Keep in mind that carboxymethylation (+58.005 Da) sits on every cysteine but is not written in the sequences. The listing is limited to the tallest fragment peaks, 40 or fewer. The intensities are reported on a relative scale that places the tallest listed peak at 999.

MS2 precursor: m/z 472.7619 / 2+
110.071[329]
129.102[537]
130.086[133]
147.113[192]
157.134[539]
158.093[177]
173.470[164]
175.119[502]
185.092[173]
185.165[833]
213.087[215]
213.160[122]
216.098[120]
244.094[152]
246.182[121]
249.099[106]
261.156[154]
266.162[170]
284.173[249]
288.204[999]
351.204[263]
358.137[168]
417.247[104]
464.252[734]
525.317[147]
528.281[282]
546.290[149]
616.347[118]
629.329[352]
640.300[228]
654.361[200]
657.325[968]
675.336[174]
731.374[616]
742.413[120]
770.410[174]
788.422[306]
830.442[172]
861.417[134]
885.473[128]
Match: RLEEELR
Estimated confidence: 90%
Modified residues: none | Elemental formula: C39H69N13O14 | Monoisotopic mass: 943.5087 Da | Precursor mass error: +0.6 ppm | Share of listed intensity explained: 46% | Backbone bonds with an ion: 6 of 6 | Order not fixed by the main ion series: none
Peak labels:
110.071[329] = ?
129.102[537] = ?
130.086[133] = ?
147.113[192] = ?
157.134[539] = ?
158.093[177] = y1-NH3
173.470[164] = ?
175.119[502] = y1
185.092[173] = ?
185.165[833] = ?
213.087[215] = ?
213.160[122] = ?
216.098[120] = ?
244.094[152] = ?
246.182[121] = ?
249.099[106] = ?
261.156[154] = ?
266.162[170] = ?
284.173[249] = ?
288.204[999] = y2
351.204[263] = ?
358.137[168] = ?
417.247[104] = y3
464.252[734] = parent-NH3²⁺
525.317[147] = ?
528.281[282] = b4
546.290[149] = y4
616.347[118] = ?
629.329[352] = a5
640.300[228] = b5-NH3
654.361[200] = ?
657.325[968] = b5
675.336[174] = y5
731.374[616] = ?
742.413[120] = a6
770.410[174] = b6
788.422[306] = y6
830.442[172] = ?
861.417[134] = ?
885.473[128] = ?

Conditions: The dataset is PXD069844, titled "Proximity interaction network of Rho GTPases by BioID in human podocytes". Taxon: Homo sapiens. Sample conditions: material: immortalized podocytes, streptavidin pulldown; treatment: BioID bait Cdc42; genotype: wild type. Peptides were generated by digestion with trypsin. What were the spectra measured on? Orbitrap Fusion.